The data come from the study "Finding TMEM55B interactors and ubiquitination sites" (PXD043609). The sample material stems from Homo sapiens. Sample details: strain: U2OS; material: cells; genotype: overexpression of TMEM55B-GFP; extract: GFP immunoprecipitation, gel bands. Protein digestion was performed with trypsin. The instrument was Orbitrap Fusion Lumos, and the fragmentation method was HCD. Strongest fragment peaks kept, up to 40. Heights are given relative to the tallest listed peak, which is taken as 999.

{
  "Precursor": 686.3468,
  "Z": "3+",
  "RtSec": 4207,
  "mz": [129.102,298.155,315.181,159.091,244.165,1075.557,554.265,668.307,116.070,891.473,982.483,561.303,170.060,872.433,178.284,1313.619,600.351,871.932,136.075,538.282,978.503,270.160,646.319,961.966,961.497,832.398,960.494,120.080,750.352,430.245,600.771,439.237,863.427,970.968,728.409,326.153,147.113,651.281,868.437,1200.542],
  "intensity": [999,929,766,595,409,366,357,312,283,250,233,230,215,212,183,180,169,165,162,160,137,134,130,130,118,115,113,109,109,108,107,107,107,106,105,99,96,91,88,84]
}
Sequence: WKPPMIDNPSYQGIWKP, probability 99%
PTMs: none
Molecular formula: C98H141N23O24S
Mass error: -2.7 ppm
Matched intensity: 69%
Backbone bonds with an ion: 10 of 16
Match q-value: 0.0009
Protein match: Calnexin (CANX, P27824)
Position in protein: 383-399
Cleavage: one end was not made by the enzyme
Annotated peaks:
m/z 116.070: y1
m/z 136.075: Y immonium
m/z 159.091: W immonium
m/z 244.165: y2
m/z 298.155: b2-NH3
m/z 315.181: b2
m/z 326.153: internal-PPM
m/z 430.245: y3
m/z 439.237: internal-PPMI
m/z 538.282: y9++
m/z 554.265: internal-PPMID
m/z 600.351: y5
m/z 646.319: internal-PSYQGI
m/z 668.307: internal-PPMIDN
m/z 728.409: y6
m/z 863.427: y15-NH3++
m/z 868.437: b7
m/z 871.932: y15++
m/z 872.433: y15++ isotope
m/z 891.473: y7
m/z 960.494: y8-H2O
m/z 961.497: y8-H2O isotope
m/z 978.503: y8
m/z 982.483: b8
m/z 1075.557: y9